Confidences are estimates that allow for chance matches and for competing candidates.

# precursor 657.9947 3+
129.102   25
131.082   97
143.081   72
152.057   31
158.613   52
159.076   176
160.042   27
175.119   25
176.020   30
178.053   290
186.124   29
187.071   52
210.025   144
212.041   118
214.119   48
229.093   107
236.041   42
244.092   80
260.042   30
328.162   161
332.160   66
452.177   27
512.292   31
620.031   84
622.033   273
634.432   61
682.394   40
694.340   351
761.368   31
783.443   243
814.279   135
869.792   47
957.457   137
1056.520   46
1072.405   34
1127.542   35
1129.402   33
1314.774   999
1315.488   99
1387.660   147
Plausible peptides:
  SAVNNVPYAVGINNHMGSK - fairly confident, 90%
Chemical formula: C84H134N26O27S
Theoretical neutral mass: 1970.9632 Da
Mass error: -0.5 ppm
Backbone bonds with an ion: 5 of 18
Taxon: Escherichia coli
Neutral mass: 1970.962 Da
Assigned peaks:
129.10,y1-H2O
131.08,a2
159.08,b2
328.16,int. VNN
332.16,int. PYA
694.34,y13²⁺
957.46,y9
1056.52,y10
1127.54,y11
1387.66,y13

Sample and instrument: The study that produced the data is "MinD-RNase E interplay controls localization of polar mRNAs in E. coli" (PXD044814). Species of origin: Escherichia coli. Proteolytic enzyme: trypsin. For these measurements the instrument was Q Exactive Plus. Processing: isotope clusters collapsed and converted to charge 1; other peaks left as measured.